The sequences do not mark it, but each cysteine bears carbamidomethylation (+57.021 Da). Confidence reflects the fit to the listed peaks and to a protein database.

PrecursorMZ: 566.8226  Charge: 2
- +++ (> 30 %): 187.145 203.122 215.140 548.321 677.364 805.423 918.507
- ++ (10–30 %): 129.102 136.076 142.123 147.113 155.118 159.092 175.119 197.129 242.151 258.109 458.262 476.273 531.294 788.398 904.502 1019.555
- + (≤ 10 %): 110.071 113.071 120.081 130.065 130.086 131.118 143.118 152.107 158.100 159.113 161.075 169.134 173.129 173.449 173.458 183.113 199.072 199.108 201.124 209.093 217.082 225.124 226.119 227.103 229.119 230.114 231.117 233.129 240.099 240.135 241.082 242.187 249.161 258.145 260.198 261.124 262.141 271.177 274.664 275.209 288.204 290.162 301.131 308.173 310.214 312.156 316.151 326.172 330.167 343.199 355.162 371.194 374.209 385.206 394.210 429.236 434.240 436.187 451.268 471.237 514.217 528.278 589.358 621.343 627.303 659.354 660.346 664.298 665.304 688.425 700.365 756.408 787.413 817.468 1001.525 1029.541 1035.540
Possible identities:
1. ITIQEPYIR | 99%
Molecular formula: C52H85N13O15
Mass error: +1.6 ppm
Matched intensity: 61%
Backbone bonds with an ion: 8 of 8
Species: Fusobacterium nucleatum
Measured neutral mass: 1131.631 Da
Assigned peaks:
y1: 175.119
y2: 288.204
y3: 451.268
y4: 548.321
y4 2+: 274.664
y5: 677.364
y6: 805.423
y7: 918.507
y8: 1019.555
b2: 215.140
y2-NH3: 271.177
y3-NH3: 434.240
y4-NH3: 531.294
y5-H2O: 659.354
y6-H2O: 787.413
y6-NH3: 788.398
y6-H2O 2+: 394.210
b2-H2O: 197.129
b3-H2O: 310.214
a2: 187.145
int(EP-CO): 199.108
int(EP-H2O): 209.093
int(EP): 227.103
int(QE-CO): 230.114
int(PY-CO): 233.129
int(QE-H2O): 240.099
int(IQ): 242.151
int(QE): 258.109
int(PY): 261.124
int(TIQ): 343.199
int(QEP): 355.162
int(IQE): 371.194
int(PYI): 374.209
Y immonium: 136.076
Likely also present: VMSEVISEIK (2+, m/z 567.81): y1 147.113, b2 231.117, y2 260.198, y4 476.273, y5 589.358, y6 688.425, y7 817.468, y8 904.502, y9 1035.540

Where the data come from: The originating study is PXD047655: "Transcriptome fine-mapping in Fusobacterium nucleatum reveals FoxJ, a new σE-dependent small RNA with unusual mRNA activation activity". Sampled organism(s): Fusobacterium nucleatum subsp. nucleatum ATCC 23726. Recorded for this sample: strain: ATCC 23726; material: cells; genome: NZ_CP028109.1. For digestion, trypsin was used. The instrument in this experiment was Orbitrap Fusion; ions were fragmented by HCD.